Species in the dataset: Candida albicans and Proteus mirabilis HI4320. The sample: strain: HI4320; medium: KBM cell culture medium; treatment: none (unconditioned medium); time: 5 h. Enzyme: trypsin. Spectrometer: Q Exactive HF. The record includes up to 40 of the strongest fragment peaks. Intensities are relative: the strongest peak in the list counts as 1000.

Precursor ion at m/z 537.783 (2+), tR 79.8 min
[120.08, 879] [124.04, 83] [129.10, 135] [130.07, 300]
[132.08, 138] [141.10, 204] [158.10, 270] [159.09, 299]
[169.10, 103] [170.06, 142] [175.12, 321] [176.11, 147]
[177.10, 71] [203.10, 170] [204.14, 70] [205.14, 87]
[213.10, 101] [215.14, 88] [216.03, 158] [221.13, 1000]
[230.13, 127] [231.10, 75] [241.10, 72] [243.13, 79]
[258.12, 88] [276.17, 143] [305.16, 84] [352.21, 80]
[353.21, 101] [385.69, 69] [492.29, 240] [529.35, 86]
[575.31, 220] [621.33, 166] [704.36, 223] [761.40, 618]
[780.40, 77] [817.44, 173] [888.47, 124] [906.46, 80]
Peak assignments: 175.12 y1; 276.17 y2; 575.31 y5; 704.36 y6; 817.44 y7; 888.47 y8; 258.12 b2; 230.13 a2; 159.09 imm. W
Putative peptide: WALEGIETR - 99%
Elemental formula: C48H75N13O15 | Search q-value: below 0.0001 | Protein match: VacJ lipoprotein (vacJ, B4EZH8)